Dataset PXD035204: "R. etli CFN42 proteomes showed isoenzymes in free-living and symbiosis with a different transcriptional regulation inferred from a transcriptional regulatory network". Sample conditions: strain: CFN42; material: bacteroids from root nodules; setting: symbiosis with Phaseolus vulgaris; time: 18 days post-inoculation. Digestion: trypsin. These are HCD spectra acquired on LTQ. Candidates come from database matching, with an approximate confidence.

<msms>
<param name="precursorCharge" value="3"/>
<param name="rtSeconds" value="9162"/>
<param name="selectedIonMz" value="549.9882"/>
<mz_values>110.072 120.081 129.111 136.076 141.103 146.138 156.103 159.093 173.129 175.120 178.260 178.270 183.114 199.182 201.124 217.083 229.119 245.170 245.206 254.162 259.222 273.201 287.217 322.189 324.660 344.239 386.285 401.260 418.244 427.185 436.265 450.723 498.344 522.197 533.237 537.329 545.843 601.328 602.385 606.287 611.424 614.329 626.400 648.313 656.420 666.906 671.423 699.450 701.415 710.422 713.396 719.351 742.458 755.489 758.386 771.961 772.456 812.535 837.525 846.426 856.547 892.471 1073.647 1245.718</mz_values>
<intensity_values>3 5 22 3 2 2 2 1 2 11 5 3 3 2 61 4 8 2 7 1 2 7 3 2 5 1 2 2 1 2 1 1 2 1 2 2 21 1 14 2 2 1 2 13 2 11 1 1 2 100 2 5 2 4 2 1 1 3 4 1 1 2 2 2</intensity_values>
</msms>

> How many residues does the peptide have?
14 residues in total.

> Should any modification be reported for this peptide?
No modifications to list.

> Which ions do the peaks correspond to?
* 175.120 = y1 +R
* 498.344 = y4 +PLL
* 611.424 = y5 +L
* 837.525 = y7 +PE
* 545.843 = y9(2+) +PR
* 602.385 = y10(2+) +I
* 666.906 = y11(2+) +E
* 710.422 = y12(2+) +S
* 229.119 = b2 +DI
* 1073.647 = y9-NH3
* 537.329 = y9-NH3(2+)
* 701.415 = y12-H2O(2+)
* 427.185 = b4-H2O
* 201.124 = a2
* 217.083 = int. SE
* 254.162 = int. PR

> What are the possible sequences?
DISEIPRPELPLLR [99%]